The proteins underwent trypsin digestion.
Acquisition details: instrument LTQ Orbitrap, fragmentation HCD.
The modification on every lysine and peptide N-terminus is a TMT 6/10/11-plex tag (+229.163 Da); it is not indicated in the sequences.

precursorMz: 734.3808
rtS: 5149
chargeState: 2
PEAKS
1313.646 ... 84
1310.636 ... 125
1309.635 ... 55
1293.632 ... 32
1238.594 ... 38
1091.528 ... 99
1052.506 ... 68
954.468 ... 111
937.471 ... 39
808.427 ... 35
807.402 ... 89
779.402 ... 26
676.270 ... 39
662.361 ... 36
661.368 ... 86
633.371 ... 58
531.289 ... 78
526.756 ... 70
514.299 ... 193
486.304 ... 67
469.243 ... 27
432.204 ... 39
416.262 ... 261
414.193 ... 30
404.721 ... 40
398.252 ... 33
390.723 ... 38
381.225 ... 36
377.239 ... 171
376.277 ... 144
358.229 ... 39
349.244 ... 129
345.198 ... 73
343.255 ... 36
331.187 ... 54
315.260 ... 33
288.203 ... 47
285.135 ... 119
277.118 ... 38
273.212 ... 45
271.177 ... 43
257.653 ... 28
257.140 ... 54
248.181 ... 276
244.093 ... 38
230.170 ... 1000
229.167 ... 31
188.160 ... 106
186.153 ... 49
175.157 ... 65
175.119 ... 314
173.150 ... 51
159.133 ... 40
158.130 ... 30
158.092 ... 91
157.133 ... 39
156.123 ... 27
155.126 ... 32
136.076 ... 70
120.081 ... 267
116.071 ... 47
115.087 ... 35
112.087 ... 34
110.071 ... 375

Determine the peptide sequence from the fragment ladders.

The precursor appears at m/z 734.3808 with charge 2+; its neutral mass is 1466.747 Da.

Reading from the C-terminal end, the y series starts at water plus a proton (19.018):
y1 175.119: +156.101 = R
y2 288.203: +113.084 = L/I
y3 416.262: +128.059 = Q
y4 531.289: +115.027 = D
y6 807.402: +276.113 = possibly E + F (order not shown)
y7 954.468: +147.066 = F
y8 1091.528: +137.060 = H
Delta (MH+ - last y): 376.23 = F with the terminal +229.16

b ions: N-terminus first, starting mass one proton (1.007):
b1 377.239: +376.232 = F with the terminal +229.16
b2 514.299: +137.060 = H
b3 661.368: +147.069 = F
b4 808.427: +147.059 = F
b5 937.471: +129.044 = E
b6 1052.506: +115.035 = D
How far from the last b ion to MH+ minus water? 397.24 = a gap (residues unknown)

Answer: the peptide is FHFFEDQLR, with calculated mass 1466.751 Da. Caveat: nothing in these steps tells L from I.

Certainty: high
Peak labels: 175.119 y1 | 288.203 y2 | 416.262 y3 | 531.289 y4 | 807.402 y6 | 954.468 y7 | 1091.528 y8 | 377.239 b1 | 514.299 b2 | 661.368 b3 | 808.427 b4 | 404.721 b4++ | 937.471 b5 | 469.243 b5++ | 1052.506 b6 | 526.756 b6++ | 158.092 y1-NH3 | 271.177 y2-NH3 | 398.252 y3-H2O | 257.140 y4-H2O++ | 349.244 a1 | 486.304 a2 | 633.371 a3 | 244.093 internal DQ | 277.118 internal FE | 285.135 internal HF | 432.204 internal HFF | 110.071 imm H | 112.087 imm R-NH3 | 120.081 imm F | 230.170 cleaved tag